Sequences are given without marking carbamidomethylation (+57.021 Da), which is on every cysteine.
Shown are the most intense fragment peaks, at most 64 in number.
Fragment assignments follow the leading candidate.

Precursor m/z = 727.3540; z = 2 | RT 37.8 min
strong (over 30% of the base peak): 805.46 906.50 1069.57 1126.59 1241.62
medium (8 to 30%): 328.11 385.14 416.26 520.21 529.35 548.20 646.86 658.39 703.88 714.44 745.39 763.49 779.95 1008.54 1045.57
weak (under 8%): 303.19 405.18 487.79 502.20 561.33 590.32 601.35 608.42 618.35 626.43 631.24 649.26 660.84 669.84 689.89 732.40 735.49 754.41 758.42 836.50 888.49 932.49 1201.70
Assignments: {"416.26": "y3+ +IQR", "529.35": "y4+ +L", "658.39": "y5+ +E", "805.46": "y6+ +F", "906.50": "y7+ +T", "1069.57": "y8+ +Y", "1126.59": "y9+ +G", "1241.62": "y10+ +D", "669.84": "y11++ +P", "328.11": "b3+ +DPD", "385.14": "b4+ +G", "548.20": "b5+ +Y", "649.26": "b6+ +T", "888.49": "y7-H2O+", "660.84": "y11-H2O++", "631.24": "b6-H2O+", "520.21": "a5+"}
Suggested sequence: DPDGYTFELIQR
Est. probability: 99%
Precursor mass error: +3.4 ppm
Matched intensity: 70%

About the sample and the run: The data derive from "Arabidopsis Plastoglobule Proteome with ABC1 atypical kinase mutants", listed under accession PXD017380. The sample was taken from Arabidopsis thaliana. Experimental condition: strain: Col-0; time: 2.5 weeks growth; medium: soil, 16 hour photoperiod. The sample was digested using trypsin. Source instrument: Q Exactive.